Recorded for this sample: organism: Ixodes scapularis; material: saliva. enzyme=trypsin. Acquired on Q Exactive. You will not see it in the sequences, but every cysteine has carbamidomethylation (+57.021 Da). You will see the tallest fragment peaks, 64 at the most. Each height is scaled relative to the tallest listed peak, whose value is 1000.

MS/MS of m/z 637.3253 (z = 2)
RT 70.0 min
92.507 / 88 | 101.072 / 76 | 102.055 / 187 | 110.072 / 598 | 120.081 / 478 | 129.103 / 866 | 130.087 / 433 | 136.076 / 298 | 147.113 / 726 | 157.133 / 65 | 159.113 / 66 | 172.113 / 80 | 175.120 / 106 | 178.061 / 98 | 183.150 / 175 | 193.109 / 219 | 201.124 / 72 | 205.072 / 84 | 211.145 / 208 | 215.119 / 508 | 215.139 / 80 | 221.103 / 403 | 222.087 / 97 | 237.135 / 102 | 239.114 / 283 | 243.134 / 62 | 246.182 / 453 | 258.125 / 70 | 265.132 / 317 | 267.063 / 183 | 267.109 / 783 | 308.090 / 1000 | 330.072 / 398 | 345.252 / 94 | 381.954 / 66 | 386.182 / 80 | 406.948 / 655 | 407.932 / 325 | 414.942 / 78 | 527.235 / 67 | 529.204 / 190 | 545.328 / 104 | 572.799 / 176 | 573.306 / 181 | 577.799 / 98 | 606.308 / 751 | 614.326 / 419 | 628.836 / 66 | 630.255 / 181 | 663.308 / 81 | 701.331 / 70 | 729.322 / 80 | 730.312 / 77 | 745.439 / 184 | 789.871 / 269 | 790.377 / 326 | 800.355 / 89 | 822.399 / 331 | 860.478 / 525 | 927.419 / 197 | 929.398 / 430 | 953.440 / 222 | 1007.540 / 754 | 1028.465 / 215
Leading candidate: (+27.99)-THFDTVAEVVK, 80%; alternatively T(+27.99)HFDTVAEVVK, 5%
Taxon: Ixodes scapularis | Measured neutral mass: 1272.636 Da
Peak annotations (best match):
92.507 / 88 (unassigned) | 101.072 / 76 (unassigned) | 102.055 / 187 (a1) | 110.072 / 598 (immonium H) | 120.081 / 478 (immonium F) | 129.103 / 866 (y1-H2O) | 130.087 / 433 (y1-NH3) | 136.076 / 298 (unassigned) | 147.113 / 726 (y1) | 157.133 / 65 (unassigned) | 159.113 / 66 (unassigned) | 172.113 / 80 (unassigned) | 175.120 / 106 (unassigned) | 178.061 / 98 (unassigned) | 183.150 / 175 (unassigned) | 193.109 / 219 (unassigned) | 201.124 / 72 (int. TV) | 205.072 / 84 (unassigned) | 211.145 / 208 (unassigned) | 215.119 / 508 (unassigned) | 215.139 / 80 (unassigned) | 221.103 / 403 (unassigned) | 222.087 / 97 (unassigned) | 237.135 / 102 (unassigned) | 239.114 / 283 (a2) | 243.134 / 62 (unassigned) | 246.182 / 453 (y2) | 258.125 / 70 (unassigned) | 265.132 / 317 (unassigned) | 267.063 / 183 (unassigned) | 267.109 / 783 (b2) | 308.090 / 1000 (unassigned) | 330.072 / 398 (unassigned) | 345.252 / 94 (y3) | 381.954 / 66 (unassigned) | 386.182 / 80 (a3) | 406.948 / 655 (unassigned) | 407.932 / 325 (unassigned) | 414.942 / 78 (unassigned) | 527.235 / 67 (unassigned) | 529.204 / 190 (b4) | 545.328 / 104 (y5) | 572.799 / 176 (y10++) | 573.306 / 181 (y10++ isotope) | 577.799 / 98 (unassigned) | 606.308 / 751 (unassigned) | 614.326 / 419 (unassigned) | 628.836 / 66 (unassigned) | 630.255 / 181 (b5) | 663.308 / 81 (unassigned) | 701.331 / 70 (unassigned) | 729.322 / 80 (b6) | 730.312 / 77 (unassigned) | 745.439 / 184 (y7) | 789.871 / 269 (unassigned) | 790.377 / 326 (unassigned) | 800.355 / 89 (b7) | 822.399 / 331 (unassigned) | 860.478 / 525 (y8) | 927.419 / 197 (unassigned) | 929.398 / 430 (b8) | 953.440 / 222 (unassigned) | 1007.540 / 754 (y9) | 1028.465 / 215 (b9)